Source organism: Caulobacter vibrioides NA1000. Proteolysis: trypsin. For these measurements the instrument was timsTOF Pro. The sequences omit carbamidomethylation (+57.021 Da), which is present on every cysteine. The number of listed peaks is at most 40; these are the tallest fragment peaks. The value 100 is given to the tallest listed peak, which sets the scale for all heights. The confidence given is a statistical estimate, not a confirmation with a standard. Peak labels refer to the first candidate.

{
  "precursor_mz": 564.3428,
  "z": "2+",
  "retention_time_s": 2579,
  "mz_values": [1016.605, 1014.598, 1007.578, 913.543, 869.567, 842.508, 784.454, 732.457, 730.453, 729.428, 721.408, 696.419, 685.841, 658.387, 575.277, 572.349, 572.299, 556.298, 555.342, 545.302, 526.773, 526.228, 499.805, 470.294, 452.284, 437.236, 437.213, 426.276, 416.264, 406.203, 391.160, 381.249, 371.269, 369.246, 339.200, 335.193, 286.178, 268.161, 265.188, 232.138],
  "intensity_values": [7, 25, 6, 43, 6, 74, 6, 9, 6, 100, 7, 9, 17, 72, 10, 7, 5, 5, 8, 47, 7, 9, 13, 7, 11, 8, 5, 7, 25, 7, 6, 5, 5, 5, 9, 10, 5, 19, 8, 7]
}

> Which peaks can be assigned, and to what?
232.138 y2+ | 268.161 b3-H2O+ | 286.178 b3+ | 369.246 int. ALAL | 381.249 b4-H2O+ | 416.264 y4+ | 452.284 b5-H2O+ | 470.294 b5+ | 545.302 y5+ | 555.342 p-H2O++ | 658.387 y6+ | 729.428 y7+ | 842.508 y8+ | 913.543 y9+ | 1014.598 y10+

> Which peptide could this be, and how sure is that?
LTALALEALGR
Certainty: near certain